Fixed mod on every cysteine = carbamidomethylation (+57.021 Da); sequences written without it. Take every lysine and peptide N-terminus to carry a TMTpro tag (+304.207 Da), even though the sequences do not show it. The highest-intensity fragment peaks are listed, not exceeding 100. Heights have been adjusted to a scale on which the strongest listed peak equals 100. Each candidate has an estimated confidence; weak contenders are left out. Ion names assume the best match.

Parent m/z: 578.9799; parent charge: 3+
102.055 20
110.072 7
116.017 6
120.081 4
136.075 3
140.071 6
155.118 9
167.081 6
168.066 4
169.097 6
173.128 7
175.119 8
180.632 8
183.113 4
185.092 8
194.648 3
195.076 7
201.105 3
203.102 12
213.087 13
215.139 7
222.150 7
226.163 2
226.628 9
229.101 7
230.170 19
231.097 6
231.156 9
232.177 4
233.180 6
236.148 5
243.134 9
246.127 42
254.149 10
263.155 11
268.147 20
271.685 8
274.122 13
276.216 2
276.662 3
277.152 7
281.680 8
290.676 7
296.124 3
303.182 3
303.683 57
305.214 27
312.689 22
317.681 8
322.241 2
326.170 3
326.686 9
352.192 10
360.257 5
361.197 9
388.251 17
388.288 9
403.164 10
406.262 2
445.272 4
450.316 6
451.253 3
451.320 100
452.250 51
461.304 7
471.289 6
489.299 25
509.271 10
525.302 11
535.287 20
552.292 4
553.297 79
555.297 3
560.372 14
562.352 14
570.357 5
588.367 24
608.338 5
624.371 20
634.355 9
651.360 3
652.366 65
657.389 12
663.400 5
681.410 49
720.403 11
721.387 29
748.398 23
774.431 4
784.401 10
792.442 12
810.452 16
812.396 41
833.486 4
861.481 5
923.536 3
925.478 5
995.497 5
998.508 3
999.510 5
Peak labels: y1+ +K at 451.32 | y1++ at 226.16 | y3+ +TE at 681.41 | y4+ +E at 810.45 | y5+ +L at 923.54 | b1+ +M(+15.99) at 452.25 | b2+ +T at 553.30 | b3+ +V at 652.37 | b4+ +C at 812.40 | b5+ +L at 925.48 | y2-H2O+ at 562.35 | y2-H2O++ at 281.68 | y3-H2O+ at 663.40 | y4-H2O+ at 792.44 | b2-CH4SO+ at 489.30 | b2-H2O+ at 535.29 | b3-CH4SO+ at 588.37 | b3-H2O+ at 634.36 | b4-CH4SO+ at 748.40 | b5-CH4SO+ at 861.48 | a2+ at 525.30 | a3+ at 624.37 | a4+ at 784.40 | internal CLE at 403.16 | imm E at 102.06 | whole tag at 305.21
First choice: M(+15.99)TVCLETEK [firm]
Modified residues: oxidation on M1
Formula: C61[13C]14H129N13[15N]4O24S2
Calculated monoisotopic mass: 1733.9189 Da
Error: -0.6 ppm
Bonds covered: 7 of 8
Precursor neutral mass: 1733.918 Da
Order not shown by the fragments: T7-E8

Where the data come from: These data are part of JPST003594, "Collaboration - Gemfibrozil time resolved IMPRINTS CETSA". The sample was prepared from Homo sapiens. Sample details: strain: PC3; fraction: 8. The protein sample was treated with trypsin for digestion. The instrument was Q Exactive, and the fragmentation method was HCD.